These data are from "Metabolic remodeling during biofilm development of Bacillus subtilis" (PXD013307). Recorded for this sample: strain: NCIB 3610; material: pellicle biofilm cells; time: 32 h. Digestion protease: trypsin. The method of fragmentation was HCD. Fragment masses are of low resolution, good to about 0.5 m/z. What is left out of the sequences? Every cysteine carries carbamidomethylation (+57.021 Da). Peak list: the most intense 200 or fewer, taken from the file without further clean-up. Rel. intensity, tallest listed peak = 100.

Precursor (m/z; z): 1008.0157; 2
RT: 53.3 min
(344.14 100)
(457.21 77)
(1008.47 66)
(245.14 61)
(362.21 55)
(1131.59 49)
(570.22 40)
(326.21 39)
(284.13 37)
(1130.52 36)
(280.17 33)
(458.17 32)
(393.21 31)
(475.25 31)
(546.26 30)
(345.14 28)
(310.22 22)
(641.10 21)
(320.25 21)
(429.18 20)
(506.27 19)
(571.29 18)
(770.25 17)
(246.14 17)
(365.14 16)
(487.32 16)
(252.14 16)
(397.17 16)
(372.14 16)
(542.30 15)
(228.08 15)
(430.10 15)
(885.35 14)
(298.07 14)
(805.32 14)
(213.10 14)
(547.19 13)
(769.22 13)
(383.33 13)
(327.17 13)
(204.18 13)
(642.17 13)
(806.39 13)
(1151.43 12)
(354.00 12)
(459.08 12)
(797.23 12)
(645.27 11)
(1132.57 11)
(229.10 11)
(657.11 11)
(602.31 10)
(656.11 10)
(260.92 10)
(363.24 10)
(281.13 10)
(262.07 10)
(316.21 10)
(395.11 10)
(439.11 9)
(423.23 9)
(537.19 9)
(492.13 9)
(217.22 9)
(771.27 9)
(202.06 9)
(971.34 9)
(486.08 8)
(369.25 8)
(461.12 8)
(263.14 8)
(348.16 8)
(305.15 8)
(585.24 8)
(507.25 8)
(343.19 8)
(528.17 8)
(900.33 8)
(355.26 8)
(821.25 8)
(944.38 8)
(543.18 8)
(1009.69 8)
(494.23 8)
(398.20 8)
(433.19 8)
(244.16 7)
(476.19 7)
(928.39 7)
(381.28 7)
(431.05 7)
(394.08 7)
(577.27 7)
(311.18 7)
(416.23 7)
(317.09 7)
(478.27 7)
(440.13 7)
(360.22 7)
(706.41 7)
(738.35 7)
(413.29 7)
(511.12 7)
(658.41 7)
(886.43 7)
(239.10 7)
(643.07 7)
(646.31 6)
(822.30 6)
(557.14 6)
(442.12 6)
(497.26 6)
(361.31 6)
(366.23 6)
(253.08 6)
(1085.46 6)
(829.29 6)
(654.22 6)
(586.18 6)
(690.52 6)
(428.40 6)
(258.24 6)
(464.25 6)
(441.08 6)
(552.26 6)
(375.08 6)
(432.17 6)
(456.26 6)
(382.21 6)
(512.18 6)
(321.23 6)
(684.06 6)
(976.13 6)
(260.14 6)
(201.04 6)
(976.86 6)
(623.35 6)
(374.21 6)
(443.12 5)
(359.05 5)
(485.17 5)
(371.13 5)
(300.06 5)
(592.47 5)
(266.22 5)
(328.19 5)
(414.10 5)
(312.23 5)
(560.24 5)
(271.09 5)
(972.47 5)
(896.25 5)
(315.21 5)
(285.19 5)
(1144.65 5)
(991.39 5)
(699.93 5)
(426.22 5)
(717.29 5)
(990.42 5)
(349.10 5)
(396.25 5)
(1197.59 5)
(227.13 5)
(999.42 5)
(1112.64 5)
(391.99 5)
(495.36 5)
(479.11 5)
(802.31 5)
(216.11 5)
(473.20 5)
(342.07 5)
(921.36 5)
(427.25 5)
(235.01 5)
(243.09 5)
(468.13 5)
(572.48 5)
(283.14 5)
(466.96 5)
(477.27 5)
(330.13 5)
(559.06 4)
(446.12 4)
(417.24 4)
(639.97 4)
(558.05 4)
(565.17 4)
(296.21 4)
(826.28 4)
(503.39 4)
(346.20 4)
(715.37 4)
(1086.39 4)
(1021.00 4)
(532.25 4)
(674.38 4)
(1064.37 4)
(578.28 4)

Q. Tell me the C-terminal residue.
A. Residue: lysine (K).

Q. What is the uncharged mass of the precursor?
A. From (m/z − 1.00728) × 2 we get 2014.017 Da.

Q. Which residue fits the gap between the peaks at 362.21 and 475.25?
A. The spacing comes out at 113.04. That corresponds to leucine or isoleucine (L/I), residue mass 113.08.

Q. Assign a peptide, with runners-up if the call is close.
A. M(ox)PVLIAEDPLDCVAIGTGK
ID confidence: 0.99
Close rivals: none found

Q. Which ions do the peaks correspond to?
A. 204.18 = y2; 227.13 = b2-H2O; 245.14 = b2; 305.15 = y3; 316.21 = a3; 326.21 = b3-H2O; 344.14 = b3; 362.21 = y4; 363.24 = y4 isotope; 429.18 = a4; 439.11 = b4-H2O; 457.21 = b4; 458.17 = b4 isotope; 475.25 = y5; 476.19 = y5 isotope; 542.30 = a5; 546.26 = y6; 547.19 = y6 isotope; 552.26 = b5-H2O; 570.22 = b5; 571.29 = b5 isotope; 645.27 = y7; 770.25 = b7; 771.27 = b7 isotope; 805.32 = y8; 885.35 = b8; 886.43 = b8 isotope; 1130.52 = y11

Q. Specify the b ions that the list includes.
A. b2, b3, b4, b5, b7 and b8.

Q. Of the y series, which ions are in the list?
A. y2, y3, y4, y5, y6, y7, y8 and y11.

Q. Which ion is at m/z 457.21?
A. The peak at m/z 457.21 is assigned to b4, which represents the first 4 residues (MPVL), charge 1+.

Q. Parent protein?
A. Cell shape-determining protein MreB (mreB, Q01465), residues 306 to 324.